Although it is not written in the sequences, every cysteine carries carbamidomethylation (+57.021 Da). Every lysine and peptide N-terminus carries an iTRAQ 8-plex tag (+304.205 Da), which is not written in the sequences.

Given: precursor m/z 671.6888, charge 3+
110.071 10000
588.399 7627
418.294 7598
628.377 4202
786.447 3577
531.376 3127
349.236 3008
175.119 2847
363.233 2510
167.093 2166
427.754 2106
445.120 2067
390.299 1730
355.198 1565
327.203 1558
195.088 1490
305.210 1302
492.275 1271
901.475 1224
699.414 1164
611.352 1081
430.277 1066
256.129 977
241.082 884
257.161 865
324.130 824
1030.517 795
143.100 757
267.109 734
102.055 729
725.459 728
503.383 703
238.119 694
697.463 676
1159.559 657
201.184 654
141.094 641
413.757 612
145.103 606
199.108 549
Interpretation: LIGHEEEDSAPTGVVR, 0.99
Modified residues: only the fixed ones
Elemental formula: C79[13C]7H141N24[15N]O30
Monoisotopic mass: 2012.0481 Da
Mass error: -1.8 ppm
Intensity explained: 86%
Bond coverage: 12 of 15
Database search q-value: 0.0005
Measured neutral mass: 2012.045 Da
Order not fixed by the main ion series: P11-T12, G13-V15
Annotation: 102.06 [imm(E)], 110.07 [imm(H)], 167.09 [int(GH-CO)], 175.12 [y1], 195.09 [int(GH)], 199.11 [int(PT)], 238.12 [int(SAP-H2O)], 256.13 [int(SAP)], 257.16 [y2-NH3], 267.11 [int(HE)], 305.21 [whole tag], 324.13 [int(GHE)], 355.20 [int(PTGV)], 363.23 [b4²⁺], 390.30 [a1], 418.29 [b1], 427.75 [b5²⁺], 430.28 [y4], 492.28 [b6²⁺], 503.38 [a2], 531.38 [b2], 588.40 [b3], 611.35 [y6-NH3], 628.38 [y6], 697.46 [a4], 699.41 [y7], 725.46 [b4], 786.45 [y8], 901.48 [y9], 1030.52 [y10], 1159.56 [y11]

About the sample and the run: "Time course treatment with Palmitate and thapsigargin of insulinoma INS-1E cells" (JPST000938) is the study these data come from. Organism(s): Rattus rattus. Experimental condition: material: INS-1E insulinoma cells; strain: INS-1E. The digestion used trypsin. Recorded with HCD fragmentation (instrument: LTQ Orbitrap Velos).